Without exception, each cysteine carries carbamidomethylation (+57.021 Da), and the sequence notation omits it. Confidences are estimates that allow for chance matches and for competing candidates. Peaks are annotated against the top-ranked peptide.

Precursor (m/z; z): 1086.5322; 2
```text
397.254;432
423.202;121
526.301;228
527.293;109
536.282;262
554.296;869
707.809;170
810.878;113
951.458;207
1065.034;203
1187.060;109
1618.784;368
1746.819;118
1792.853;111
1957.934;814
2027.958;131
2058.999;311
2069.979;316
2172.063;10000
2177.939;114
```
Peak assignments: [(397.25, "y(3)+"), (1618.78, "y(13)+"), (1746.82, "y(15)+"), (1957.93, "y(18)+"), (2059.00, "y(19)+"), (554.30, "b(7)+"), (536.28, "b(7)-H2O+"), (526.30, "a(7)+"), (2172.06, "precursor+")]
Likeliest peptide: ITGPGGAPCSECQVTFIHLK, probability 0.90
Precursor mass error: -0.2 ppm
Explained intensity: 89%
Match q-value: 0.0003
Protein: Signal peptide, CUB and EGF-like domain-containing protein 3 (SCUBE3, Q8IX30)
Residues: 508-527
Species: Homo sapiens
Neutral mass: 2171.050 Da
Residues whose order the peaks leave open: G3-G5, G6-A7, P8-I17, H18-K20

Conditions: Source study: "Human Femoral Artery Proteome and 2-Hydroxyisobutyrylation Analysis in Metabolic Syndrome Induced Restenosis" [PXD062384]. In terms of species, the sample is from Homo sapiens. Digestion: trypsin. The mass spectrometer was timsTOF Pro. The peak lists were processed by MaxQuant, which moves fragments of known charge to their 1+ m/z.